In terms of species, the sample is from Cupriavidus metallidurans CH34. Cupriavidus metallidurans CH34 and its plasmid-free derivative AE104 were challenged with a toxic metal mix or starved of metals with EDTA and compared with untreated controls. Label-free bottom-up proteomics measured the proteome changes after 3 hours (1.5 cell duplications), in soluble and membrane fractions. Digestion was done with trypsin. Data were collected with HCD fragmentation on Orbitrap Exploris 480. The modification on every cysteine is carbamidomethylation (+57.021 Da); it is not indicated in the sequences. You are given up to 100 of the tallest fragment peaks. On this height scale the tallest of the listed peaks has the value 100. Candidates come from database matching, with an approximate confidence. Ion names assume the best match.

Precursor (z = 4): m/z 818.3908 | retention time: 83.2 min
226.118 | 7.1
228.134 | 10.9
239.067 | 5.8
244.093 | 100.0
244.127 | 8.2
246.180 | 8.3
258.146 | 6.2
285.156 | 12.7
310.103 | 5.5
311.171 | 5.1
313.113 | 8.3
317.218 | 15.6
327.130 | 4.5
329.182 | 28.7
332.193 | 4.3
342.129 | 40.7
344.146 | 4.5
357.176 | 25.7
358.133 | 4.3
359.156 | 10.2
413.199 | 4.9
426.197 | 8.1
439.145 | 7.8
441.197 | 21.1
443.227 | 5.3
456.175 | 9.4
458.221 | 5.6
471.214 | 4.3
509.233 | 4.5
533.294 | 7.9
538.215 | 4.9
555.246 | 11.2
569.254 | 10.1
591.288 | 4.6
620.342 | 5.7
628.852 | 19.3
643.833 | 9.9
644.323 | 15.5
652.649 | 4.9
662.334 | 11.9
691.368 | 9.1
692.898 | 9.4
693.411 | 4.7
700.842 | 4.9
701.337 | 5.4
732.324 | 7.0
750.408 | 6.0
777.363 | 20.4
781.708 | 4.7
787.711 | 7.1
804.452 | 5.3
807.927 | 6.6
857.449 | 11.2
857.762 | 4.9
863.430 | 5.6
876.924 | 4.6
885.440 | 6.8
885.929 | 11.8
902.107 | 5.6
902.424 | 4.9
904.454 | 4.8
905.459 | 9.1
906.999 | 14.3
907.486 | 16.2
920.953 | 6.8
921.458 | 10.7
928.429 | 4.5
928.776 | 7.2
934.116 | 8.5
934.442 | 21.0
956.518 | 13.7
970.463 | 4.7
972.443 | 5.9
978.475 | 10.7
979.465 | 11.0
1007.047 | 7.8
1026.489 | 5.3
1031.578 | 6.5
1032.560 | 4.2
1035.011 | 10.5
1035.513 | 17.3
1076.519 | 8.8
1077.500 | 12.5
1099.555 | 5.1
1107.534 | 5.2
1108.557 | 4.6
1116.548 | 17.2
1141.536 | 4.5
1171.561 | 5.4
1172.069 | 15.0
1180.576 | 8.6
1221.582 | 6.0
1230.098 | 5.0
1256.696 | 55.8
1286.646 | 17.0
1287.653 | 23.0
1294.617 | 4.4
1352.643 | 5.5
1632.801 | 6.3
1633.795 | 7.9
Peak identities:
244.093: b3
246.180: y2
258.146: y5-H2O++
285.156: int GIN
317.218: y3
327.130: int NPD
329.182: a4
342.129: int PDE
344.146: int DEV
357.176: b4
359.156: int DKN(deam)
441.197: int PDEV
443.227: a5
456.175: int NPDE
471.214: b5
533.294: y5
569.254: int PDEVQ
644.323: y12++
652.649: y19+++
662.334: y6
732.324: int PDEVQY
777.363: y7
863.430: y24+++
876.924: y17-H2O++
885.929: y17++
905.459: y8
921.458: y18++
934.116: y26+++
934.442: y26+++ iso1
978.475: y19++
1026.489: y20-NH3++
1035.011: y20++
1035.513: y20++ iso1
1077.500: y10
1107.534: y21-H2O++
1116.548: y21++
1171.561: y22-H2O++
1172.069: y22-NH3++
1180.576: y22++
1221.582: y23-NH3++
1230.098: y23++
1287.653: y12
1294.617: y24++
1633.795: y16
Hits: {"DAGINPDEVQYLNAHGTSTPLGDKN(deam)ETDAVK": "confident"}
Chemical formula: C138H216N38O54
Explained intensity: 57%
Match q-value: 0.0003
From protein: 3-oxoacyl-[acyl-carrier-protein] synthase 2 (fabF, Q1LKM3)
Protein positions: 288-318
Protein's organism: Cupriavidus metallidurans